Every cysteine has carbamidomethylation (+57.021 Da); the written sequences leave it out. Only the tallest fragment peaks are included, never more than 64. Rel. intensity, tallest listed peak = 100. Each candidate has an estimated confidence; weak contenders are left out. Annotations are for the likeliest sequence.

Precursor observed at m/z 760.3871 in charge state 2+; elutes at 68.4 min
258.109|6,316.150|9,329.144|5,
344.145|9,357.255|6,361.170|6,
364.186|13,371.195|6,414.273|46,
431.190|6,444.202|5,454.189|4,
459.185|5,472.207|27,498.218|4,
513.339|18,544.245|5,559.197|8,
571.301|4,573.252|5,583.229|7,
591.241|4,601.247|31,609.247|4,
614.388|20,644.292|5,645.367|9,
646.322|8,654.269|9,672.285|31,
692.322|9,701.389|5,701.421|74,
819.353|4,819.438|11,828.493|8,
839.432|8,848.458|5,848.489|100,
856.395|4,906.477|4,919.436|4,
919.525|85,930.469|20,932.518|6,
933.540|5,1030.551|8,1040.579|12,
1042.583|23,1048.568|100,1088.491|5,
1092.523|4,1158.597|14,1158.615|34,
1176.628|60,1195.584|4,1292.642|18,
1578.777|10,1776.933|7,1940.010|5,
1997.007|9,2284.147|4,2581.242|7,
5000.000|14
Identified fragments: y4 414.273; y5 513.339; y6 614.388; y7 701.421; y8 848.489; y9 919.525; y10 1048.568; y11 1176.628; b3 344.145; b4 472.207; b5 601.247; b6 672.285; b7 819.353; y10-H2O 1030.551; y11-H2O 1158.615; b4-H2O 454.189; b6-H2O 654.269; b10-H2O 1088.491; a3 316.150; a5 573.252; a6 644.292; int. QE 258.109; int. QEA 329.144; int. IQE 371.195
ID: DDIQEAFSTVGPIK, 0.99
Modified residues: none
Elemental formula: C67H106N16O24
Monoisotopic mass: 1518.7566 Da
Mass error: +2.0 ppm
Matched intensity: 69%
Bonds covered: 8 of 13
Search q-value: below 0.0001
Order taken from the database: D1-I3, G11-K14

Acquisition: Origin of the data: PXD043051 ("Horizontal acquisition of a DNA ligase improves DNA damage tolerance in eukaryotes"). The specimen is from Adineta vaga. Sample details: material: whole animal soluble protein extract. Proteolysis: trypsin. Instrument: timsTOF Pro.